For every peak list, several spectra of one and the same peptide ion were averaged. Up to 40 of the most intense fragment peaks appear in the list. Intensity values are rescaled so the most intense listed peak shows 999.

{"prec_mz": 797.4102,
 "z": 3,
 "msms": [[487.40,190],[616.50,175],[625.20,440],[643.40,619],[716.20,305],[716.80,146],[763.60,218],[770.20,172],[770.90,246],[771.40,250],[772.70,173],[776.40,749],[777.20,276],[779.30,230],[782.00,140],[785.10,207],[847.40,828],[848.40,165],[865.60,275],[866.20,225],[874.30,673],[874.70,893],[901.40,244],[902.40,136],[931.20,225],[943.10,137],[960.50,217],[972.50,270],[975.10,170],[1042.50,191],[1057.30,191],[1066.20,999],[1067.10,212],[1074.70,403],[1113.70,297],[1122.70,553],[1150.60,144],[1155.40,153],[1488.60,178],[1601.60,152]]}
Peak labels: {"487.40": "y4", "616.50": "y5", "625.20": "b6-H2O", "643.40": "b6", "716.20": "b13^2", "716.80": "y12^2", "763.60": "b14-H2O^2", "772.70": "b14^2", "776.40": "y6", "847.40": "y7", "848.40": "y7 iso1", "865.60": "y15-H2O^2", "874.70": "y15^2", "931.20": "y16^2", "960.50": "y8", "1057.30": "b19-H2O^2", "1066.20": "b19^2", "1074.70": "y19^2", "1113.70": "b20-H2O^2", "1122.70": "b20^2"}
What it could be:
- LEEASIPAFTEEILAC[+57.0215]ENLLK | 90%
PTMs: carbamidomethylation on C16 | Elemental formula: C106H172N24O36S | Explained intensity: 65% | Protein's organism: Schizosaccharomyces pombe | Residues the ladder does not order: L1-E2, E3-S5, P7-F9, T10-I13, N18-L19

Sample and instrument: The sample originates from Schizosaccharomyces pombe. The method of fragmentation was CID. Expect fragment mass errors of up to 0.5 m/z.